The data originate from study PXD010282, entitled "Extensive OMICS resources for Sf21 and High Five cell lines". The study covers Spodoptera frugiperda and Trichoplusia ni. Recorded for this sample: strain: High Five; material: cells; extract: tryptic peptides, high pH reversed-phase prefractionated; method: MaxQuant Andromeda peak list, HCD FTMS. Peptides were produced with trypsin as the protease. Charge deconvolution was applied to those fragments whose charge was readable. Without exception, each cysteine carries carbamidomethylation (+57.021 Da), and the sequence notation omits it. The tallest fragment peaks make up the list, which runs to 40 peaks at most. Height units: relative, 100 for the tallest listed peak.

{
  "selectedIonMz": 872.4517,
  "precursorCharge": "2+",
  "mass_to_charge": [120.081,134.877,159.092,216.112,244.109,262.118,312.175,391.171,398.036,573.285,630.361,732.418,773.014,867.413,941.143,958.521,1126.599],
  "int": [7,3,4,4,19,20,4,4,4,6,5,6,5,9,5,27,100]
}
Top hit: GWFNLPAPEITEELK
How sure: strong
Modified residues: none; Chemical formula: C82H122N18O24; Explained intensity: 83%; Source protein: Deoxynucleotidyltransferase terminal-interacting protein 2 (LOC113494537, A0A7E5VK73); Taxon: Trichoplusia ni; Measured neutral mass: 1742.889 Da; Peptide ends: one end was not made by the enzyme; Order not shown by the fragments: G1-W2, N4-L5, P6-A7, P8-E9, I10-K15
Fragment annotation: {"120.081": "Imm-F", "159.092": "Imm-W", "216.112": "a2", "244.109": "b2", "262.118": "internal-FN", "391.171": "b3", "732.418": "y6", "958.521": "y8", "1126.599": "y10"}